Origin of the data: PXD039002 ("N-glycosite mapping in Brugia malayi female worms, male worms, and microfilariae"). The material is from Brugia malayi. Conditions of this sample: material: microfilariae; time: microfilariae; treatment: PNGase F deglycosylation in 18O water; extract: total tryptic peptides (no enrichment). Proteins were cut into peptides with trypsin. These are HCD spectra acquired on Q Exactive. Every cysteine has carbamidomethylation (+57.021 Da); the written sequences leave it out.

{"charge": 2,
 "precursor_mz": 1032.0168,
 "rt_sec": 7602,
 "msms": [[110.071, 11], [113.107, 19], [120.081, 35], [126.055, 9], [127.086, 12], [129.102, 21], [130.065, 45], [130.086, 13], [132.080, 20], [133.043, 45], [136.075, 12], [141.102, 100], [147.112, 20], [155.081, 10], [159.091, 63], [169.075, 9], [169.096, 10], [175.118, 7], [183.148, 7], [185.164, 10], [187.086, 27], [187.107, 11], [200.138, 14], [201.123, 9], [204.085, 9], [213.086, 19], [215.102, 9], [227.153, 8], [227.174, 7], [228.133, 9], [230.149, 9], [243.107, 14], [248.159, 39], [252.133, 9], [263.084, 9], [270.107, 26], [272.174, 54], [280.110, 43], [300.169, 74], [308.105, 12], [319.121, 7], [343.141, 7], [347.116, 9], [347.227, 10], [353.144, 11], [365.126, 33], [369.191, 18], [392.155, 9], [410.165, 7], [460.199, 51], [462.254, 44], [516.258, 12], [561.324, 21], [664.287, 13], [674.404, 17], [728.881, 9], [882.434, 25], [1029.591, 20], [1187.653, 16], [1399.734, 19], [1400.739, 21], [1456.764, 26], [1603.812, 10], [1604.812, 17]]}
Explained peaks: 147.112 [y1 +K], 248.159 [y2 +T], 347.227 [y3 +V], 462.254 [y4 +D], 561.324 [y5 +V], 674.404 [y6 +L], 1029.591 [y10], 1187.653 [y12 +GT], 1399.734 [y14 +PD], 1456.764 [y15 +G], 728.881 [y15 2+], 1603.812 [y16 +F], 882.434 [y17 2+ +C], 300.169 [b2 +IW], 460.199 [b3 +C], 664.287 [b5 +FG], 129.102 [y1-H2O], 130.086 [y1-NH3], 230.149 [y2-H2O], 272.174 [a2], 127.086 [int GP-CO], 155.081 [int GP], 187.107 [int VD-CO], 200.138 [int NI-CO], 201.123 [int VT], 213.086 [int PD], 215.102 [int VD], 227.174 [int IL], 228.133 [int NI], 243.107 [int GAN], 270.107 [int GPD], 280.110 [int CF-CO], 308.105 [int CF], 319.121 [int WC-CO], 347.116 [int WC], 365.126 [int CFG], 120.081 [imm(F)], 133.043 [imm(C(cam))], 159.091 [imm(W)], 1400.739 [y14 isotope], 1604.812 [y16 isotope]
Peptide call: IWCFGPDGTGANILVDVTK - 0.99
Mods: only the fixed ones | Chemical formula: C93H143N23O28S | Share of listed intensity explained: 71% | Bond coverage: 12 of 18 | Precursor neutral mass: 2062.019 Da | Order taken from the database: I1-W2, P6-D7, G8-T9, G10-I13